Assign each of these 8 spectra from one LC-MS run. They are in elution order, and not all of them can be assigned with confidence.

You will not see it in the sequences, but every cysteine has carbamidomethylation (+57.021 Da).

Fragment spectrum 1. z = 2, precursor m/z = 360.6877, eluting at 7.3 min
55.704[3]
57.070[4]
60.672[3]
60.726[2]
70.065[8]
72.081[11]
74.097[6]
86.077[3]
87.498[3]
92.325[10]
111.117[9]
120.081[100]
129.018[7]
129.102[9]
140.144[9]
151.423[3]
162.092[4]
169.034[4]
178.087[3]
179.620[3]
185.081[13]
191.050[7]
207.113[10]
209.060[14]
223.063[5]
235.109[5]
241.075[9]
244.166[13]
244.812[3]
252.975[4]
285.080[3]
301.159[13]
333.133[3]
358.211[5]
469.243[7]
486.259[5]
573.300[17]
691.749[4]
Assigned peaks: y4 (358.211) | y5 (486.259) | b2 (235.109) | y1-H2O (129.102) | y5-NH3 (469.243) | a2 (207.113) | imm. P (70.065)
Peptide call: YAQPGGK
Confidence in the match: strong, 90%
Modifications: none
Matched intensity: 15%
From protein: Zinc finger PHD-type domain-containing protein (AXX17_At4g10540, A0A178V0B6)
Neutral mass: 719.361 Da

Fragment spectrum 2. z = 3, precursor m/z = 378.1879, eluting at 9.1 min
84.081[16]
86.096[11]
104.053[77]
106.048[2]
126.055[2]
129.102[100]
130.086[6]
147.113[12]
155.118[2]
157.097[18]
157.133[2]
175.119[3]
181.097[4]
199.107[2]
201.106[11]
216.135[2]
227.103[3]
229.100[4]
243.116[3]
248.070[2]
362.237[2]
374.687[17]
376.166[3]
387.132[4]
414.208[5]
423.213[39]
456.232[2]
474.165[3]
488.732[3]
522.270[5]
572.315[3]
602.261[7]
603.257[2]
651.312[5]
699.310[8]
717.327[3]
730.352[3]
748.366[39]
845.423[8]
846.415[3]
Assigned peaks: y1 (147.113) | y3 (362.237) | y4 (522.270) | y5 (651.312) | y6 (748.366) | y6 2+ (374.687) | y7 (845.423) | y7 2+ (423.213) | y8 2+ (488.732) | b2 (157.097) | y1-NH3 (130.086) | y6-H2O (730.352) | y7-H2O 2+ (414.208) | a2 (129.102) | int(PE-CO) (199.107) | int(MP-CO) (201.106) | int(SK) (216.135) | int(PE) (227.103) | int(MP) (229.100) | int(CS) (248.070) | int(CSK) (376.166) | int(PEC) (387.132) | int(PECS) (474.165) | int(PECSK) (602.261) | int(PPECSK) (699.310) | imm. K-NH3 (84.081) | imm. M (104.053)
Peptide call: GVMPPECSKK
Confidence in the match: very strong, 99%
Modifications: only the fixed ones
Matched intensity: 91%
From protein: Probable xyloglucan endotransglucosylase/hydrolase protein 26 (XTH26, Q9SVV2)
Neutral mass: 1131.542 Da

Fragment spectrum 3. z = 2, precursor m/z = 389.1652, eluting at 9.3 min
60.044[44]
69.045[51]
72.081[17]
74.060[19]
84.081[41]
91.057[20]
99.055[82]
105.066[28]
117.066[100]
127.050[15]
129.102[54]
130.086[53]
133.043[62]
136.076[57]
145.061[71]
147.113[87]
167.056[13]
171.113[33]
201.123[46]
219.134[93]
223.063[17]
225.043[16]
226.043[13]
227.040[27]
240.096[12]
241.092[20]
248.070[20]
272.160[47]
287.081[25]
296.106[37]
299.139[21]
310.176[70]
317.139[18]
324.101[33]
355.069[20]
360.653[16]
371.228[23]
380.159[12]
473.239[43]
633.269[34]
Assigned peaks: y1 (147.113) | y5 (633.269) | y5 2+ (317.139) | y6 2+ (360.653) | b2 (145.061) | y1-H2O (129.102) | y1-NH3 (130.086) | b2-H2O (127.050) | b3-H2O (241.092) | a2 (117.066) | prec-H2O 2+ (380.159) | imm. S (60.044) | imm. K-NH3 (84.081) | imm. C(cam) (133.043)
Peptide call: GSNPCDK
Confidence in the match: weak, 40%
Neutral mass: 776.316 Da

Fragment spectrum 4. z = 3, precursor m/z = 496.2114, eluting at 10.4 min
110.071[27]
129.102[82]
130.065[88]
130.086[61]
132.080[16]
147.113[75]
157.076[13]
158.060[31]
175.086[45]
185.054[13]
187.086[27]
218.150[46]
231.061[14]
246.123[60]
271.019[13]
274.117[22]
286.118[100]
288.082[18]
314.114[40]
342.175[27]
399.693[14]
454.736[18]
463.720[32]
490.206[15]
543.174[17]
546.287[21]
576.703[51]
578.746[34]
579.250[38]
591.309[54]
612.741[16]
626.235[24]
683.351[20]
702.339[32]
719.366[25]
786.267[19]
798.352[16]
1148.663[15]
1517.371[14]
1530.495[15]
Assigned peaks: no ion series assigned
Peptide call: none found
Neutral mass: 1485.612 Da

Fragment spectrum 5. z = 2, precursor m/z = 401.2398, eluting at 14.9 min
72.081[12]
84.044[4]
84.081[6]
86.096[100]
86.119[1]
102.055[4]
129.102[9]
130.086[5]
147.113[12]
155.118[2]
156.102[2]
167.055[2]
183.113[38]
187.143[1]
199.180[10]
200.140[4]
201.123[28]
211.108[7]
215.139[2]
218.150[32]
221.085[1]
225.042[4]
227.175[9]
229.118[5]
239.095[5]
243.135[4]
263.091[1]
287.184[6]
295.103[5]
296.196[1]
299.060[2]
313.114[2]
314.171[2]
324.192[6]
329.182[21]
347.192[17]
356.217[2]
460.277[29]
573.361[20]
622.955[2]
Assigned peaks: y1 (147.113) | y2 (218.150) | y3 (347.192) | y4 (460.277) | y5 (573.361) | y5 2+ (287.184) | b2 (229.118) | y1-H2O (129.102) | y1-NH3 (130.086) | y2-H2O (200.140) | y3-H2O (329.182) | b2-H2O (211.108) | b3-H2O (324.192) | a1 (102.055) | a2 (201.123) | int(LL-CO) (199.180) | int(LE-CO) (215.139) | int(LL) (227.175) | int(LE) (243.135) | int(LEA) (314.171) | int(LLE) (356.217) | imm. V (72.081) | imm. E-H2O (84.044) | imm. K-NH3 (84.081) | imm. L/I (86.096)
Peptide call: EVLLEAK
Confidence in the match: strong, 90%
Modifications: none
Matched intensity: 84%
Neutral mass: 800.465 Da

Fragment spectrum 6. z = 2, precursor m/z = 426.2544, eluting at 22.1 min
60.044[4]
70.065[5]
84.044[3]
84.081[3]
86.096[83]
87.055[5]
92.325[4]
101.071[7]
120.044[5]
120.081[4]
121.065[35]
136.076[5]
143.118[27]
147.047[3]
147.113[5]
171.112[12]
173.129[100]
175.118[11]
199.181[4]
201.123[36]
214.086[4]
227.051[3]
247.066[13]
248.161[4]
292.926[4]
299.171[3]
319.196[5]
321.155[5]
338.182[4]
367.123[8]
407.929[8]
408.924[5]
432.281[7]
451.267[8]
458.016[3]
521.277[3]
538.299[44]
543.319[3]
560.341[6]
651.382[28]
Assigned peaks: y1 (175.118) | y2 (338.182) | y3 (451.267) | y4 (538.299) | y5 (651.382) | b2 (201.123) | y2-NH3 (321.155) | y4-NH3 (521.277) | a1 (60.044) | a2 (173.129) | imm. L/I (86.096) | imm. Y (136.076)
Peptide call: SLISLYR
Confidence in the match: strong, 85%
Modifications: none
Matched intensity: 62%
Neutral mass: 850.494 Da

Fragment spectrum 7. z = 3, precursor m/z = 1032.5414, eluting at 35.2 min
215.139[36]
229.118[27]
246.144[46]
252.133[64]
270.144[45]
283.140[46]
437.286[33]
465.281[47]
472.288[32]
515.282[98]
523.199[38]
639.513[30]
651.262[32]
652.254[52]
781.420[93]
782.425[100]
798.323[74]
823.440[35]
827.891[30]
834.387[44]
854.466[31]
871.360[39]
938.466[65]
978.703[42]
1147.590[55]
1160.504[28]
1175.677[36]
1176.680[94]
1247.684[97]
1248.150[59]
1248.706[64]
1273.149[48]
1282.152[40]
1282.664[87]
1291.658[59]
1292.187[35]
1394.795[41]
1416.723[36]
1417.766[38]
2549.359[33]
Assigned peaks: no ion series assigned
Peptide call: no peptide assigned
Neutral mass: 3094.602 Da

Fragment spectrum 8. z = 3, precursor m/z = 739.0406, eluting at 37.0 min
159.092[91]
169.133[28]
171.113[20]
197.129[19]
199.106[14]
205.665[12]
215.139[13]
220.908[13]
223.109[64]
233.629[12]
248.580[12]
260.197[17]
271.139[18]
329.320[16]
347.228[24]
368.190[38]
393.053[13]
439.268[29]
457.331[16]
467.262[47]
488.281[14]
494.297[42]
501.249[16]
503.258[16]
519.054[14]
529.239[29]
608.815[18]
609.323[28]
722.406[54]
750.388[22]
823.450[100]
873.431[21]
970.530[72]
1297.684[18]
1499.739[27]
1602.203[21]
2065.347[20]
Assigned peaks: y2 (260.197) | y3 (347.228) | y4 (494.297) | y5 (609.323) | y6 (722.406) | y7 (823.450) | y8 (970.530) | a2 (223.109) | int(PV-CO) (169.133) | int(PT-CO) (171.113) | int(PV) (197.129) | int(PT) (199.106) | int(TI) (215.139) | int(VNG) (271.139) | int(PVNG) (368.190) | int(PVNGV) (467.262) | int(PTSGW) (529.239) | imm. W (159.092)
Peptide call: SYPVNGVPTSGWFTIDFSLK
Confidence in the match: strong, 90%
Modifications: none
Matched intensity: 68%
Neutral mass: 2214.100 Da

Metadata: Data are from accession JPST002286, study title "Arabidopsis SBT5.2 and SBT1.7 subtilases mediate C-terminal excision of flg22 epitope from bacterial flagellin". Digestion was done with trypsin. Fragmentation: HCD; instrument: Q Exactive.